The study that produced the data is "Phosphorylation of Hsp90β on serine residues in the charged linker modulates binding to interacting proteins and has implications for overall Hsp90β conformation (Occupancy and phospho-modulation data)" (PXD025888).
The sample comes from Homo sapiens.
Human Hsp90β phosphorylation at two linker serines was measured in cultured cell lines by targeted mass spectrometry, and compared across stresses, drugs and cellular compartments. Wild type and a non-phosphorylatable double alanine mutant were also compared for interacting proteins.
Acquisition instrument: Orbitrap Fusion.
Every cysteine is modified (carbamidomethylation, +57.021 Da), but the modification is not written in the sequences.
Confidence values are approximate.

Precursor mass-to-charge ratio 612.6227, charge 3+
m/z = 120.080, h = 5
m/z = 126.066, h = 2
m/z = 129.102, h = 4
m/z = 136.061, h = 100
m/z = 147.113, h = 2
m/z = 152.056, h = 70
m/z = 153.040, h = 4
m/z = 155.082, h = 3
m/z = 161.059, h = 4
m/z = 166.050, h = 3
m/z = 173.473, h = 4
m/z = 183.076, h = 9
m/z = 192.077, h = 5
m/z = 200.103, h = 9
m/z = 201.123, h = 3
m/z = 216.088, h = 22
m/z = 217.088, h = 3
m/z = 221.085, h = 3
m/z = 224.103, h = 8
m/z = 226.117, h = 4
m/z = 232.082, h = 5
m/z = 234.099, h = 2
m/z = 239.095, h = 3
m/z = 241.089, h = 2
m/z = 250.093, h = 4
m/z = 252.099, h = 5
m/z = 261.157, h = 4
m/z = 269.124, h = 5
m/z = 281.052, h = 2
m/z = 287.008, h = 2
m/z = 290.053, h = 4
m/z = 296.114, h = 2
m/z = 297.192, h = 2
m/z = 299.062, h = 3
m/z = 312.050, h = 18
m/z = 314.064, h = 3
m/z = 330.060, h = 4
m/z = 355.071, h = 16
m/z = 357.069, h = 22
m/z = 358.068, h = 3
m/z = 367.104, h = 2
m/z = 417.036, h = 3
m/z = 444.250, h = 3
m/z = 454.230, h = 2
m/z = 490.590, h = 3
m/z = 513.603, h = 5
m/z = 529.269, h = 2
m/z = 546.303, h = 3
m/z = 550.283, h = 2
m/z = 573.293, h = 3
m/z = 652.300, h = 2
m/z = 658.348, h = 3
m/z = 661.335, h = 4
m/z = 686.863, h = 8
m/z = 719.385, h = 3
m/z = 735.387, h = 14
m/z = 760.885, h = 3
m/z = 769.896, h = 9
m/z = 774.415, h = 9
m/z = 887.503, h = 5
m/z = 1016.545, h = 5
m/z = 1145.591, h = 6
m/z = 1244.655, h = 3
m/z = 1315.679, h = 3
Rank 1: AQS[Phospho]PGAVEEILDRENK
Confidence in the match: 0.99
Alternative assignments: none
Mods: phosphorylation on S3
Formula: C73H123N22O31P
Calculated mass: 1834.8462 Da
Mass error: +0.0 ppm
Source protein: BET1-like protein (BET1L, Q9NYM9)
Location: 7-22
Species: Homo sapiens
Fragment assignments:
m/z = 120.080, h = 5, ion = unassigned
m/z = 126.066, h = 2, ion = unassigned
m/z = 129.102, h = 4, ion = y1-18
m/z = 136.061, h = 100, ion = unassigned
m/z = 147.113, h = 2, ion = y1
m/z = 152.056, h = 70, ion = unassigned
m/z = 153.040, h = 4, ion = unassigned
m/z = 155.082, h = 3, ion = unassigned
m/z = 161.059, h = 4, ion = unassigned
m/z = 166.050, h = 3, ion = unassigned
m/z = 173.473, h = 4, ion = unassigned
m/z = 183.076, h = 9, ion = b2-17
m/z = 192.077, h = 5, ion = unassigned
m/z = 200.103, h = 9, ion = b2
m/z = 201.123, h = 3, ion = unassigned
m/z = 216.088, h = 22, ion = unassigned
m/z = 217.088, h = 3, ion = unassigned
m/z = 221.085, h = 3, ion = unassigned
m/z = 224.103, h = 8, ion = unassigned
m/z = 226.117, h = 4, ion = int. PGA
m/z = 232.082, h = 5, ion = unassigned
m/z = 234.099, h = 2, ion = unassigned
m/z = 239.095, h = 3, ion = unassigned
m/z = 241.089, h = 2, ion = unassigned
m/z = 250.093, h = 4, ion = unassigned
m/z = 252.099, h = 5, ion = unassigned
m/z = 261.157, h = 4, ion = y2
m/z = 269.124, h = 5, ion = b3-98
m/z = 281.052, h = 2, ion = unassigned
m/z = 287.008, h = 2, ion = unassigned
m/z = 290.053, h = 4, ion = unassigned
m/z = 296.114, h = 2, ion = unassigned
m/z = 297.192, h = 2, ion = unassigned
m/z = 299.062, h = 3, ion = unassigned
m/z = 312.050, h = 18, ion = unassigned
m/z = 314.064, h = 3, ion = unassigned
m/z = 330.060, h = 4, ion = unassigned
m/z = 355.071, h = 16, ion = unassigned
m/z = 357.069, h = 22, ion = unassigned
m/z = 358.068, h = 3, ion = unassigned
m/z = 367.104, h = 2, ion = b3
m/z = 417.036, h = 3, ion = unassigned
m/z = 444.250, h = 3, ion = y7^2+
m/z = 454.230, h = 2, ion = int. PGAVE
m/z = 490.590, h = 3, ion = y13^3+
m/z = 513.603, h = 5, ion = unassigned
m/z = 529.269, h = 2, ion = y4-17
m/z = 546.303, h = 3, ion = y4
m/z = 550.283, h = 2, ion = unassigned
m/z = 573.293, h = 3, ion = y9^2+
m/z = 652.300, h = 2, ion = unassigned
m/z = 658.348, h = 3, ion = y11^2+
m/z = 661.335, h = 4, ion = y5
m/z = 686.863, h = 8, ion = y12^2+
m/z = 719.385, h = 3, ion = unassigned
m/z = 735.387, h = 14, ion = y13^2+
m/z = 760.885, h = 3, ion = unassigned
m/z = 769.896, h = 9, ion = y14-98^2+
m/z = 774.415, h = 9, ion = y6
m/z = 887.503, h = 5, ion = y7
m/z = 1016.545, h = 5, ion = y8
m/z = 1145.591, h = 6, ion = y9
m/z = 1244.655, h = 3, ion = y10
m/z = 1315.679, h = 3, ion = y11